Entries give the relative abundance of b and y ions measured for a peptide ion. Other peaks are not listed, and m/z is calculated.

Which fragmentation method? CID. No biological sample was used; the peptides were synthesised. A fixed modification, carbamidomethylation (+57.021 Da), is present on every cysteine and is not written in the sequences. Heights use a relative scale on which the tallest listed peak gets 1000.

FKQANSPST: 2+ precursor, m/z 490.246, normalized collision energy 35
207.0975|60 (y2)
238.1368|10 (b4^2)
276.1707|360 (b2)
304.1503|520 (y3)
338.6743|20 (b6^2)
387.2007|90 (b7^2)
391.1823|930 (y4)
404.2292|160 (b3)
416.7116|160 (y8^2)
430.7167|520 (b8^2)
475.2664|1000 (b4)
505.2253|190 (y5)
576.2624|140 (y6)
589.3093|690 (b5)
676.3413|450 (b6)
704.3210|590 (y7)
773.3940|90 (b7)
832.4159|50 (y8)
860.4261|160 (b8)

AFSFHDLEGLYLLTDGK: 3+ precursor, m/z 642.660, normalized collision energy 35
204.1343|100 (y2)
319.1612|180 (y3)
323.6921|70 (y6^2)
405.2238|200 (y7^2)
420.2089|600 (y4)
453.2133|20 (b4)
461.7658|60 (y8^2)
474.2165|80 (b8^2)
490.2766|60 (y9^2)
502.7273|50 (b9^2)
533.2930|840 (y5)
554.7979|20 (y10^2)
559.2693|690 (b10^2)
590.2722|10 (b5)
611.3399|10 (y11^2)
646.3770|20 (y6)
697.3430|1000 (b12^2)
753.8850|510 (b13^2)
804.4089|400 (b14^2)
809.4404|650 (y7)
810.9171|110 (y14^2)
818.3832|30 (b7)
854.4330|190 (y15^2)
861.9223|70 (b15^2)
890.4330|30 (b16^2)
922.5244|10 (y8)
927.9673|20 (y16^2)
947.4258|100 (b8)
979.5459|80 (y9)
1004.4472|100 (b9)
1117.5312|290 (b10)
1280.5946|80 (b11)
1393.6787|40 (b12)

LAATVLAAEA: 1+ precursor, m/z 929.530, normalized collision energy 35
456.2816|56 (b5)
474.2558|56 (y5)
569.3657|111 (b6)
640.4028|296 (b7)
711.4399|444 (b8)
745.4091|19 (y8)
840.4825|1000 (b9)

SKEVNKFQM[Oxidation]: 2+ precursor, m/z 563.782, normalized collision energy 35
166.0532|40 (y1)
216.1343|210 (b2)
294.1118|50 (y2)
342.1627|30 (y5^2)
345.1768|200 (b3)
391.6969|10 (y6^2)
441.1802|160 (y3)
444.2453|190 (b4)
456.2182|10 (y7^2)
481.2587|200 (b8^2)
520.2657|130 (y8^2)
683.3181|520 (y5)
686.3832|180 (b6)
782.3865|610 (y6)
833.4516|140 (b7)
911.4291|1000 (y7)
961.5101|360 (b8)

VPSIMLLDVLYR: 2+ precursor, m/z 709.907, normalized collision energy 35
338.1823|210 (y2)
451.2664|180 (y3)
511.7888|30 (y8^2)
528.2850|140 (b5)
550.3348|460 (y4)
641.3691|150 (b6)
660.3732|620 (y11^2)
665.3617|740 (y5)
754.4532|140 (b7)
778.4457|880 (y6)
869.4801|210 (b8)
891.5298|880 (y7)
968.5485|60 (b9)
1022.5703|1000 (y8)
1081.6326|90 (b10)
1135.6544|220 (y9)
1222.6864|470 (y10)
1244.6959|30 (b11)
1319.7391|40 (y11)

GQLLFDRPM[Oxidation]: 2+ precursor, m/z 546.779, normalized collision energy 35
166.0532|10 (y1)
186.0873|220 (b2)
263.1060|200 (y2)
299.1714|470 (b3)
397.6969|30 (y6^2)
412.2554|450 (b4)
419.2071|150 (y3)
454.2390|160 (y7^2)
464.2560|30 (b8^2)
518.2682|10 (y8^2)
534.2341|440 (y4)
559.3239|160 (b5)
674.3508|90 (b6)
681.3025|1000 (y5)
794.3865|590 (y6)
830.4519|240 (b7)
907.4706|310 (y7)
927.5047|10 (b8)

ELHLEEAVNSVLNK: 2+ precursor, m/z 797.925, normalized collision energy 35
243.1339|10 (b2)
261.1557|60 (y2)
374.2398|120 (y3)
380.1928|200 (b3)
473.3082|60 (y4)
493.2769|110 (b4)
560.3402|100 (y5)
561.7749|30 (b10^2)
622.3195|140 (b5)
667.8512|40 (b12^2)
674.3832|270 (y6)
676.8621|1000 (y12^2)
724.8726|30 (b13^2)
733.4041|260 (y13^2)
751.3621|120 (b6)
773.4516|180 (y7)
822.3992|130 (b7)
844.4887|230 (y8)
921.4677|190 (b8)
973.5313|330 (y9)
1035.5105|70 (b9)
1102.5739|570 (y10)
1122.5426|60 (b10)
1215.6580|360 (y11)
1221.6110|60 (b11)
1334.6951|110 (b12)
1352.7168|20 (y12)
1448.7380|30 (b13)

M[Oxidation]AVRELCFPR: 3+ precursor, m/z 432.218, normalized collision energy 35
175.1190|10 (y1)
219.0798|10 (b2)
272.1717|40 (y2)
290.1390|20 (y4^2)
302.1496|10 (b5^2)
318.1482|10 (b3)
358.6916|40 (b6^2)
411.2024|1000 (y6^2)
419.2401|80 (y3)
489.2529|70 (y7^2)
512.2411|10 (b8^2)
538.7871|120 (y8^2)
574.3057|40 (y9^2)
579.2708|130 (y4)
603.2919|20 (b5)
716.3760|10 (b6)

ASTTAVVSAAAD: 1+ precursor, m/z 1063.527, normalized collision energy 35
361.1718|11 (b4)
434.1881|11 (y5)
531.2773|65 (b6)
533.2566|54 (y6)
630.3457|172 (b7)
632.3250|32 (y7)
703.3621|21 (y8)
717.3777|75 (b8)
788.4149|290 (b9)
804.4098|11 (y9)
859.4520|936 (b10)
905.4575|11 (y10)
930.4891|1000 (b11)